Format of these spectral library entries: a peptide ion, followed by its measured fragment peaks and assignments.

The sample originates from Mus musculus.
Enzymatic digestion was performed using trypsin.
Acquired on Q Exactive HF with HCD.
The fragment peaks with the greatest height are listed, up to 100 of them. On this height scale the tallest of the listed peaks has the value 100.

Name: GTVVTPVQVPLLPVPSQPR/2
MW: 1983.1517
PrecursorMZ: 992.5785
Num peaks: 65
120.0807 4
122.6226 3
129.1019 12
136.0753 3
147.1116 3
159.0757 2 b2
169.1336 7 internal-PV-28
175.1181 3 y1
180.2663 2
182.1276 2
183.1979 2
187.1431 3
197.1279 4 internal-PV
199.1436 2 internal-VV
200.1382 4 internal-VQ-28
201.1225 11 internal-TV
212.1025 3
212.1379 3
215.1375 3
221.9049 2
228.1343 3 internal-VQ
230.1128 3
240.1323 22 b3-18
242.1120 3
258.1440 14 b3
272.1712 3 y2
282.1791 2
296.1595 3
298.1743 2 internal-VTP
304.9678 6
313.1859 3
325.1851 29 internal-PVQ
329.2172 4 a4
331.1953 2
341.1791 12
355.1937 2
357.2111 7 b4
359.1897 9
396.2577 2
413.2372 3
424.2528 15 internal-PVQV
426.2276 3
440.2496 4 b5-18
452.4620 2
458.2564 9 b5
463.5422 2
489.2591 2
525.3002 8
584.3126 14 y5
585.3245 3
636.3730 2 b7-18
683.3899 2 y6
747.4259 4
780.4330 34 y7
863.4999 2 b9-18
881.5060 3 b9
893.5090 3 y8
1103.6498 100 y10
1103.9235 3
1202.7246 14 y11
1204.7307 2 b12
1330.7778 13 y12
1429.8496 3 y13
1526.9001 60 y14
1627.9332 11 y15
Estimated confidence: confident, 99%